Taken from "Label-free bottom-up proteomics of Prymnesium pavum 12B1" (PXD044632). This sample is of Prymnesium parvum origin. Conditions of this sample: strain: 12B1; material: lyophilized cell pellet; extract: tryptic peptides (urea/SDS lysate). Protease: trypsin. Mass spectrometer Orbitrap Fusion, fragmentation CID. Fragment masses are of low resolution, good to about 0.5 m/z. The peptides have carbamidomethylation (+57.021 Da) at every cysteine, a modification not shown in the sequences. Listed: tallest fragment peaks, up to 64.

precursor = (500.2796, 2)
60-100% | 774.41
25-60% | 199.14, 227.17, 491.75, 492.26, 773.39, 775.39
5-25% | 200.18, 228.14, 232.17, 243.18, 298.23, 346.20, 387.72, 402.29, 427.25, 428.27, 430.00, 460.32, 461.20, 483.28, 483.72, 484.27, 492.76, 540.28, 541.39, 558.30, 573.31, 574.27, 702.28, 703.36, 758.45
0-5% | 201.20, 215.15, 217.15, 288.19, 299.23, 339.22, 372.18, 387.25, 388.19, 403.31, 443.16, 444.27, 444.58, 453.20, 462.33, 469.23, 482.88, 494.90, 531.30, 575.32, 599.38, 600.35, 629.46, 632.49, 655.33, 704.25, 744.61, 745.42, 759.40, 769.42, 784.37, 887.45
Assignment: LIAELNNGR, probability 50% / LLAELNNGR, probability 25% / LLAEINNGR, probability 25%
Observed mass: 998.545 Da
Fragment matches (top candidate): 232.17 is y2 | 346.20 is y3 | 460.32 is y4 | 573.31 is y5 | 702.28 is y6 | 773.39 is y7 | 227.17 is b2 | 298.23 is b3 | 427.25 is b4 | 540.28 is b5 | 215.15 is y2-17 | 443.16 is y4-17 | 199.14 is a2 | 491.75 is precursor-18^2+ | 492.26 is precursor-17^2+